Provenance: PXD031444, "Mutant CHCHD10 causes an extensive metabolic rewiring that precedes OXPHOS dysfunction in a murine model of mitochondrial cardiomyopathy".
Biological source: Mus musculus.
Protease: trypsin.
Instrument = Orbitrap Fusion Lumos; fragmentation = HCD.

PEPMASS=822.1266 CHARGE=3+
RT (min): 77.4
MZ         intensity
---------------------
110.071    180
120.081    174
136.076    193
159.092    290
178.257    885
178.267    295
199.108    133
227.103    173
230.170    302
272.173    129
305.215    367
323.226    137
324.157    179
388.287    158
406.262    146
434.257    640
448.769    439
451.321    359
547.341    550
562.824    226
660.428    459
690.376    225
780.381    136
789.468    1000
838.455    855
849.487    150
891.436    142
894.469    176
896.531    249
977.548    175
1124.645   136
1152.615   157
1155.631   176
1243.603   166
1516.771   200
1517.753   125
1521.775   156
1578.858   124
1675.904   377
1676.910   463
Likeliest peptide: (tmtpro)-EILEPPEIDLDASMRK(tmtpro)
Conf.: near certain
Chemical formula: C96[13C]14H184N22[15N]4O34S
Precursor error: +1.6 ppm
Matched intensity: 61%
Cleavages seen: 8 of 15
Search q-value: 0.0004
Protein match: Titin (Ttn, A2ASS6)
Order not shown by the fragments: P6-D9, L10-D11, A12-R15
Assigned peaks: 199.108: EP-CO internal, 227.103: EP internal, 305.215: intact tag, 324.157: EPP internal, 406.262: a1+, 434.257: b1+, 448.769: y5++, 451.321: y1+, 547.341: b2+, 562.824: y7++, 660.428: b3+, 789.468: b4+, 838.455: y12++, 894.469: y13-NH3++, 896.531: y5+, 1124.645: y7+, 1578.858: y11+, 1675.904: y12+, 1676.910: y12+ 13C